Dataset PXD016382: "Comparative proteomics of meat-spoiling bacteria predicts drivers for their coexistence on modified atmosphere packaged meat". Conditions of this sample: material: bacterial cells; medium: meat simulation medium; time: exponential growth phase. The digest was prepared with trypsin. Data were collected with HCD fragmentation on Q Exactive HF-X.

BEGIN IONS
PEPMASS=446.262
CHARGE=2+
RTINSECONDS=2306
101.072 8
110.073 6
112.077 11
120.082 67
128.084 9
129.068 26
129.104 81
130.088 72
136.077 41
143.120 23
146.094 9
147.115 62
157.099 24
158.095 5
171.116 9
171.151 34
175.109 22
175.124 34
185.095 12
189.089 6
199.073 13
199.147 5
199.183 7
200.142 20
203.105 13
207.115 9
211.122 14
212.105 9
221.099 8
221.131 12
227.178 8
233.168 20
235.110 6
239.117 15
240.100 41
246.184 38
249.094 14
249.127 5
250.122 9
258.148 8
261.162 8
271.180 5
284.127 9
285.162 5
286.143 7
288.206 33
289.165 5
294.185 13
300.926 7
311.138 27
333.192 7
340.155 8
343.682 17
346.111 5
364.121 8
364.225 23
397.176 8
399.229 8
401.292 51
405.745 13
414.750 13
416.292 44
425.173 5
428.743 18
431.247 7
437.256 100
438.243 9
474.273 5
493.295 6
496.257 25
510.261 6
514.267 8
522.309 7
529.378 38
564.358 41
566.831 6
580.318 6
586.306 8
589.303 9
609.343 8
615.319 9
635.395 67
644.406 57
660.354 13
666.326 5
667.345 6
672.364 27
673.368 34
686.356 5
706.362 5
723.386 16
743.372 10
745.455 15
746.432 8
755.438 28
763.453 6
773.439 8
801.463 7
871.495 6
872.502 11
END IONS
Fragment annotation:
288.206 y2
401.292 y3
564.358 y4
635.395 y5
763.453 y6
158.095 y1-NH3
271.180 y2-NH3
746.432 y6-NH3
239.117 b2-H2O
240.100 b2-NH3
311.138 b3-NH3
586.306 b5-H2O
101.072 a1
437.256 parent-H2O 2+
136.077 imm Y
Top candidate: QQAYLLR (confidence 0.99)
Theoretical neutral mass: 890.4974 Da | Cleavages seen: 5 of 6 | Neutral mass: 890.509 Da
Another precursor seems to contribute: FGPDEIGR/2 at m/z 445.73, with y4 474.273, y5 589.303, y6 686.356, y7 743.372